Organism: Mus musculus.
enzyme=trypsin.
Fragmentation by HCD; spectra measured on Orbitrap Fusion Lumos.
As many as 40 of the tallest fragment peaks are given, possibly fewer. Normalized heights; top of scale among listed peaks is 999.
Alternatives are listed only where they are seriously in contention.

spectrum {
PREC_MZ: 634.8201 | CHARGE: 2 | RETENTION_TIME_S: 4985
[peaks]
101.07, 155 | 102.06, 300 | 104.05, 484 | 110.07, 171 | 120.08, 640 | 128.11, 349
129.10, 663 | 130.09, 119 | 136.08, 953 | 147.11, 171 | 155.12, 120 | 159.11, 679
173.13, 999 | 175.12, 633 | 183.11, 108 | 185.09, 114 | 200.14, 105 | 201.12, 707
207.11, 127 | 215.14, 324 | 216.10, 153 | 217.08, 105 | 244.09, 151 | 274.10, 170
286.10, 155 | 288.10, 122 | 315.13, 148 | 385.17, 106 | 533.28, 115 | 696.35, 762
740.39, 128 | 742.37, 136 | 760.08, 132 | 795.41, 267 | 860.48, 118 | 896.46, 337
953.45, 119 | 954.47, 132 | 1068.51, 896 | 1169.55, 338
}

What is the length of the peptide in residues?
11 residues.

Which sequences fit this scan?
- VTGDTVYNMLR	firm

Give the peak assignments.
104.05 -> imm(M), 136.08 -> imm(Y), 173.13 -> a2, 175.12 -> y1, 183.11 -> b2-H2O, 201.12 -> b2, 217.08 -> int. DT, 274.10 -> int. TGD, 533.28 -> y4, 696.35 -> y5, 795.41 -> y6, 896.46 -> y7, 1068.51 -> y9, 1169.55 -> y10